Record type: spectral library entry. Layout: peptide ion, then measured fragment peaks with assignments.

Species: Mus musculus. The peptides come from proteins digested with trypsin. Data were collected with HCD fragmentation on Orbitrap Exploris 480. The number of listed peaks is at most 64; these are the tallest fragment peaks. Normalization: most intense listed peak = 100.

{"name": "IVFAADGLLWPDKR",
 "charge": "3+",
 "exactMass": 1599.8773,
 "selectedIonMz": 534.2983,
 "MZ": [1241.665,1170.627,1099.589,984.560,955.482,953.503,927.552,841.437,814.457,728.354,707.333,701.373,671.339,621.341,611.310,598.367,585.818,585.360,581.288,575.287,547.291,515.293,498.271,492.781,428.213,405.179,403.194,400.219,390.184,376.186,357.179,344.199,340.190,318.181,315.132,303.214,286.140,249.125,247.145,244.093,231.113,228.135,227.812,227.102,219.150,219.112,215.139,213.160,201.124,199.107,191.118,185.165,185.131,175.119,173.092,159.092,157.133,147.113,136.075,130.086,130.065,129.102,120.081,110.071],
 "abundance": [7,19,19,26,9,8,9,10,46,11,17,57,8,8,10,10,9,6,6,6,10,59,9,7,9,7,9,8,16,12,8,7,8,6,6,86,7,9,7,7,7,9,7,14,8,30,8,36,7,10,28,100,17,32,7,22,17,22,17,18,7,28,98,26],
 "ann": ["y11","y10","y9","y8","","","","","y6","","","y5","","y11²⁺","","","y10²⁺","","","","","y4","y4-NH3","y8²⁺","","int. FAAD","","","","","int. ADGL","","","int. VFA","int. AADG","y2","int. DGL","","int. VF","int. ADG","","","","","int. VF-CO","int. FA","","b2","","","int. FA-CO","a2","","y1","","imm. W","","","","","","","imm. F",""]}
Estimated probability: 0.99

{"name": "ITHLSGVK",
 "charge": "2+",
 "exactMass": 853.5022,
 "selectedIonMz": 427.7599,
 "MZ": [741.427,690.359,689.359,640.377,604.330,595.309,580.313,577.276,576.274,559.260,520.253,503.319,494.273,467.220,466.276,411.238,410.241,407.149,390.234,383.633,371.216,352.198,338.184,334.187,331.197,320.692,312.169,300.155,277.611,258.142,255.144,251.149,249.160,244.166,240.135,239.114,237.124,235.119,234.146,226.119,223.155,215.140,201.122,197.127,195.113,187.144,187.109,186.124,175.119,173.128,171.077,166.086,158.093,147.113,142.122,136.076,130.086,129.102,126.055,120.081,116.070,115.086,112.086,110.071],
 "abundance": [13,19,6,17,5,7,5,54,32,6,4,21,7,4,6,6,9,7,16,7,18,11,4,5,36,22,5,22,4,7,5,20,24,6,5,10,5,4,9,11,14,5,5,4,6,12,5,4,29,5,5,6,6,47,6,100,36,72,5,6,5,6,7,73],
 "ann": ["y7","","","y6","","","","","","","","y5","","","","","","","y4","","y7²⁺","b3","int. HLS","b3-H2O","","y6²⁺","","","","int. LSG","","","","","int. LSG-H2O","","","","","","","b2","","b2-H2O","","a2","y4-NH3²⁺","","","","","","","y1","","","y1-NH3","y1-H2O","","","","","","imm. H"]}
Estimated probability: 0.99

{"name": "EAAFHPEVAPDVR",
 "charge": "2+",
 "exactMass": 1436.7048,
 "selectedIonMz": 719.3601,
 "MZ": [1166.571,1164.531,1146.526,1019.526,952.452,882.466,881.417,865.442,785.415,782.342,746.347,728.338,710.354,703.378,702.361,656.372,609.287,557.261,556.251,538.240,528.256,511.233,510.768,510.254,501.263,488.310,486.268,469.240,461.207,441.736,435.272,433.210,419.192,405.214,400.269,397.208,391.197,373.280,364.161,356.169,348.121,346.150,326.170,293.122,285.134,274.187,272.124,260.196,257.133,254.113,235.119,227.101,226.119,222.087,201.087,194.092,175.119,173.092,156.076,147.112,130.065,129.102,120.081,110.071],
 "abundance": [3,8,3,11,3,100,3,2,6,3,3,3,3,2,3,8,4,4,20,6,20,6,3,12,5,3,4,5,7,3,8,5,3,2,2,4,3,3,6,2,11,2,3,4,6,88,12,4,3,3,3,3,5,2,6,3,17,2,3,3,2,4,8,51],
 "ann": ["","b11","b11-H2O","y9","b9","y8","b8","y8-NH3","y7","b7","","","p-H2O²⁺","","","y6","int. PEVAPD","","b5","b5-H2O","a5","int. FHPE","","","y9-H2O²⁺","","y4","y4-NH3","","y8²⁺","","","b4","","","int. PEVA","a4","","int. HPE","int. AFH","","int. HPE-H2O","int. PEV","","int. FH","y2","b3","","","b3-H2O","int. HP","int. PE","","","b2","","y1","a2","","","","","imm. F","imm. H"]}
Estimated probability: 0.99

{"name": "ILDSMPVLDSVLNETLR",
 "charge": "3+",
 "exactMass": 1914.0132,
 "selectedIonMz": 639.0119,
 "MZ": [1356.737,1355.750,1159.630,1142.617,1046.549,1029.530,931.520,844.485,777.421,756.389,745.419,738.388,728.394,699.440,664.333,657.325,643.310,632.335,625.311,615.310,586.353,560.272,542.262,532.276,518.295,512.272,500.286,494.261,484.281,466.264,447.189,429.243,429.179,425.240,411.224,389.250,387.099,342.204,334.107,316.150,316.097,310.211,298.140,288.202,244.164,229.154,229.118,227.798,227.176,215.139,211.144,201.123,199.180,197.128,185.165,183.150,175.119,169.133,159.113,147.112,136.076,129.102,120.081,110.071],
 "abundance": [7,7,20,4,35,5,26,17,6,14,100,4,9,4,5,6,12,70,6,9,6,14,7,7,15,5,6,11,12,5,11,6,6,30,5,16,8,8,5,12,6,10,12,7,10,19,11,10,22,5,5,9,41,20,6,4,24,26,6,6,11,8,43,5],
 "ann": ["","y12","y10","y10-NH3","y9","y9-NH3","y8","y7","","b7","y6","b7-H2O","y6-NH3","","","b6","","y5","","y5-NH3","","b5","b5-H2O","a5","y4","int. PVLDS","y4-H2O","","","y8²⁺","int. LDSM","","","int. PVLD","b4-H2O","y3","","b3","int. DSM","int. LDS","int. DSM-H2O","int. PVL","int. LDS-H2O","y2","","","int. LD","","b2","int. TL","","int. LD-CO","a2","int. PV","","","y1","int. PV-CO","","","","","",""]}
Estimated probability: 0.99